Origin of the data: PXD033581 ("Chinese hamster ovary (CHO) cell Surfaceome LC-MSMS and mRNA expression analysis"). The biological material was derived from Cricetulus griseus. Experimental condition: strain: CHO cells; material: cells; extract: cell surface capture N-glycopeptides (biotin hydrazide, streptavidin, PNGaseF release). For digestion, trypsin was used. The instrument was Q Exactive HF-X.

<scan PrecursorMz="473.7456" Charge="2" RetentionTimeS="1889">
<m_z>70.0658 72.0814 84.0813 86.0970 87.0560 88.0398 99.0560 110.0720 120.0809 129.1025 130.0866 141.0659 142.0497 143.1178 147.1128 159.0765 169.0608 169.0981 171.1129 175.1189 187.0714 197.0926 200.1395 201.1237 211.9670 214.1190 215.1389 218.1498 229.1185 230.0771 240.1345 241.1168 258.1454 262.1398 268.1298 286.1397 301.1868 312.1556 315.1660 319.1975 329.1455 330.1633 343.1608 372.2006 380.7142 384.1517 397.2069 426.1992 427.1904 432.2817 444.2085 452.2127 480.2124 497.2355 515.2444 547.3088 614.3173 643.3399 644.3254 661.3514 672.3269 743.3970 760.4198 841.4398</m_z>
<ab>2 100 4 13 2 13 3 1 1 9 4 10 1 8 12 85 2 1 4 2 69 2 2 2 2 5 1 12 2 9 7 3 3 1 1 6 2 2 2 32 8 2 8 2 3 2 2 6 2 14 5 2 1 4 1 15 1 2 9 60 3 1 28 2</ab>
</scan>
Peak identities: V immonium (72.08) | K-NH3 immonium (84.08) | L/I immonium (86.10) | N immonium (87.06) | a1 (88.04) | y1-H2O (129.10) | y1-NH3 (130.09) | internal AV-CO (143.12) | y1 (147.11) | a2 (159.08) | b2-H2O (169.06) | internal AV (171.11) | b2 (187.07) | y2-H2O (200.14) | y2-NH3 (201.12) | internal VN (214.12) | internal IT (215.14) | y2 (218.15) | internal N(deam)I (229.12) | internal NN(deam) (230.08) | a3 (258.15) | b3-H2O (268.13) | b3 (286.14) | y3-H2O (301.19) | internal N(deam)IT-H2O (312.16) | y3 (319.20) | internal VNN(deam) (329.15) | internal N(deam)IT (330.16) | internal NN(deam)I (343.16) | y7-NH3++ (372.20) | y7++ (380.71) | y4 (432.28) | internal NN(deam)IT (444.21) | y5 (547.31) | y6-H2O (643.34) | y6-NH3 (644.33) | y6 (661.35) | y7-NH3 (743.40) | y7 (760.42)
Assignment: DAVNN(deam)ITAK (0.99)
Mods: deamidation on N5
Formula: C39H67N11O16
Precursor mass error: -0.1 ppm
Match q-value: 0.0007
Neutral mass: 945.477 Da
Order taken from the database: D1-A2